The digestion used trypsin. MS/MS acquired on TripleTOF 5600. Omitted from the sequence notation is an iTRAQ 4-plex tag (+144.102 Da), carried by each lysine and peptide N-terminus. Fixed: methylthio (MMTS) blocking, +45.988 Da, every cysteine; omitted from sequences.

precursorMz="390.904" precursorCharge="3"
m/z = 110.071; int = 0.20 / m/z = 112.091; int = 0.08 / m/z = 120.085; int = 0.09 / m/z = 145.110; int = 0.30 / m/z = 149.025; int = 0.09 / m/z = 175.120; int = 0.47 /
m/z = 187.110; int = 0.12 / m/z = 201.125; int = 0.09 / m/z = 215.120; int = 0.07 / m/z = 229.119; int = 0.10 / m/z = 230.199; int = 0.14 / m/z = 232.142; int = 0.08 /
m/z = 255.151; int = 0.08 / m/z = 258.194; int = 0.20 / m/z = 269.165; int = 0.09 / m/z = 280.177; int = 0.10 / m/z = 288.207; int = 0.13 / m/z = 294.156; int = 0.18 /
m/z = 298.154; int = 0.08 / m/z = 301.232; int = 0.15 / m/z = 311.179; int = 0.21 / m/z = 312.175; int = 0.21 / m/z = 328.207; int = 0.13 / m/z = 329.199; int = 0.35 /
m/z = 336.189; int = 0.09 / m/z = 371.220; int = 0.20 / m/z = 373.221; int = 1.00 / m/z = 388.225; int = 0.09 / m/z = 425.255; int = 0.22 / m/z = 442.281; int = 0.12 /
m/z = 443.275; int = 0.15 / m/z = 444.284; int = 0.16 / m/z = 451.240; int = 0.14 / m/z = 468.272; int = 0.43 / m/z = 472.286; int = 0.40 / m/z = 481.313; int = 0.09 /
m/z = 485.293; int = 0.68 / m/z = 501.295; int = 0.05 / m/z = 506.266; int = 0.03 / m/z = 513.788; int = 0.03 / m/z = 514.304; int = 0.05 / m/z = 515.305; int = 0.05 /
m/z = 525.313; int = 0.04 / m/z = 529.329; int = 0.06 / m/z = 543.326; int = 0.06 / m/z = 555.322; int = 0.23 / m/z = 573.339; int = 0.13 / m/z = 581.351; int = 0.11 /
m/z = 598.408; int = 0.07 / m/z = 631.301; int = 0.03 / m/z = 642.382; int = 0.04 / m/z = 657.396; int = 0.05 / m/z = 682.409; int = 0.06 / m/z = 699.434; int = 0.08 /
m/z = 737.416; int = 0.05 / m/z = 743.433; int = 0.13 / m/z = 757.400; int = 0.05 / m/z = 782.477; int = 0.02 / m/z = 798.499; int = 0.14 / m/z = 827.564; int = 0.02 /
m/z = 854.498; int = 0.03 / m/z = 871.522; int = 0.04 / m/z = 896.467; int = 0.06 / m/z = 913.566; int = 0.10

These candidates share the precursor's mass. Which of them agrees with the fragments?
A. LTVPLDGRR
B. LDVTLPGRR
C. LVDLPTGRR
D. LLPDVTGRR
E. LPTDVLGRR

Answer: B
Matches among the b and y ions: 2 for A, 8 for B, 4 for C, 2 for D and 2 for E.

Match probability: 99%
Marked peaks: 145.11 tag ion, 175.12 y1, 201.13 internal VT, 230.20 a1, 258.19 b1, 371.22 y3-NH3, 373.22 b2, 468.27 y4-NH3, 472.29 b3, 485.29 y4, 555.32 b4-H2O, 573.34 b4, 581.35 y5-NH3, 682.41 y6-NH3, 699.43 y6, 798.50 y7